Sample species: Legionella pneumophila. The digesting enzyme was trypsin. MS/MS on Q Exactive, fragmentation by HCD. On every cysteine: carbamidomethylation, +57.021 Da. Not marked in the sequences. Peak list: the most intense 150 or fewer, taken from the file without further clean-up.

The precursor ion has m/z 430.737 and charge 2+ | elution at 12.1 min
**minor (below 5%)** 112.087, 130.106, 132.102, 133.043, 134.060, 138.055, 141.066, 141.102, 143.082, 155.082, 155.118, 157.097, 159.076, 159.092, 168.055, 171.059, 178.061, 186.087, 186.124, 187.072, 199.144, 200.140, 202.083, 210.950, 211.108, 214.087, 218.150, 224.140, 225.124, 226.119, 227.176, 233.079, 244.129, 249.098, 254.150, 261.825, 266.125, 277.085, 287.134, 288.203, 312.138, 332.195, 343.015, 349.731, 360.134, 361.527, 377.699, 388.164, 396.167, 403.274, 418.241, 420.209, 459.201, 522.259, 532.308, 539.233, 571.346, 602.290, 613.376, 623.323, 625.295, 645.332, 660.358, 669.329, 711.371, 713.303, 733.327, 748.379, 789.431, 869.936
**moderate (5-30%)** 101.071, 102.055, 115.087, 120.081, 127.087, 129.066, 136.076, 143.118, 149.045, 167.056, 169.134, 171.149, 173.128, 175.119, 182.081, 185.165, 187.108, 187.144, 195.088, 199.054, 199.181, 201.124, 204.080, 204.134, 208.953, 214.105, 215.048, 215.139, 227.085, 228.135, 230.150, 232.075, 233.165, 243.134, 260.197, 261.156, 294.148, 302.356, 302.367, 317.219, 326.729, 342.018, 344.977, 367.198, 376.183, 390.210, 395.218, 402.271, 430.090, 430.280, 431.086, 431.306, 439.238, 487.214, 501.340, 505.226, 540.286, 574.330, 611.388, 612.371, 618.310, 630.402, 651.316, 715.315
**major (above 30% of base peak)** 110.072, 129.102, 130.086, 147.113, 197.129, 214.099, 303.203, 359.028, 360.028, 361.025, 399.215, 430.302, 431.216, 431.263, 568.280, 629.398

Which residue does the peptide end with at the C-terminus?
Lysine, written K.

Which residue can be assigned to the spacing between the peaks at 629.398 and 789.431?
Observed 160.033, residue mass 160.031, matched to cysteine (C) with carbamidomethylation.

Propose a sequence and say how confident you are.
{"ACQVVGVK": "99%"}

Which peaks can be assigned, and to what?
129.102 -> y1-H2O, 147.113 -> y1, 629.398 -> y6, 303.203 -> y3, 130.086 -> y1-NH3, 232.075 -> b2, 612.371 -> y6-NH3, 101.071 -> imm Q, 402.271 -> y4, 501.340 -> y5, 204.080 -> a2, 630.402 -> y6 iso1, 395.218 -> y7^2, 360.134 -> b3, 459.201 -> b4, 613.376 -> y6-NH3 iso1, 133.043 -> imm C(cam), 403.274 -> y4 iso1, 789.431 -> y7, 388.164 -> int CQV, 233.079 -> b2 iso1, 130.106 -> y1-H2O iso1

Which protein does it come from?
Carbonic anhydrase (cynT_2, A0A378KEX3), residues 97 to 104; it is shared, with other genes numbering 4.

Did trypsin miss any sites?
There are none.